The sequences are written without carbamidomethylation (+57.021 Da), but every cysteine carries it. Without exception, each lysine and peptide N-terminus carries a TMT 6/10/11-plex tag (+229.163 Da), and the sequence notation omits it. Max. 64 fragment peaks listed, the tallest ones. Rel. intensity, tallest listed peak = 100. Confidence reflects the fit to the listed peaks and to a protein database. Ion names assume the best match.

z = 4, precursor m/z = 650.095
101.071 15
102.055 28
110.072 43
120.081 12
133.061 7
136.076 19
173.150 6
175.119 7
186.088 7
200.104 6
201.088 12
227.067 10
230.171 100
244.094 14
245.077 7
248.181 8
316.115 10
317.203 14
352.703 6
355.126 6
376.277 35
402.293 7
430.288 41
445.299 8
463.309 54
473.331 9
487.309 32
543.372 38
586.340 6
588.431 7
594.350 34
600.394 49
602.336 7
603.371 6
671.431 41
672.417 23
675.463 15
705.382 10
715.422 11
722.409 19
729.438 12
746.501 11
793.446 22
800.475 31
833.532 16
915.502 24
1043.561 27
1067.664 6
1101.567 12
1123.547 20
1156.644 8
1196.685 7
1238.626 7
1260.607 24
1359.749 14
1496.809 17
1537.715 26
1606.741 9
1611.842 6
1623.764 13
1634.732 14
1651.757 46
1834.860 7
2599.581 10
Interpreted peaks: -
Best match: unassigned

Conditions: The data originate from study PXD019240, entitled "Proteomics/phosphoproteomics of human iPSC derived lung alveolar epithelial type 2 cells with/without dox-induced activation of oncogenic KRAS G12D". The sample was obtained from Homo sapiens. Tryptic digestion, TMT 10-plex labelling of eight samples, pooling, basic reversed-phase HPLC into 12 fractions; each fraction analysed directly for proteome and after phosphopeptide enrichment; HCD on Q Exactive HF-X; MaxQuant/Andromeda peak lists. Experimental condition: strain: iPSC line with NKX2-1 GFP and SFTPC tdTomato reporters; material: iPSC-derived alveolar epithelial type 2 cells; genotype: doxycycline-inducible KRAS G12D in AAVS1; extract: whole proteome; tmt mix: doxycycline vs vehicle. The peptides come from proteins digested with trypsin. The instrument was Q Exactive HF-X. Fragments with a clear isotope pattern were recalculated as singly charged ions.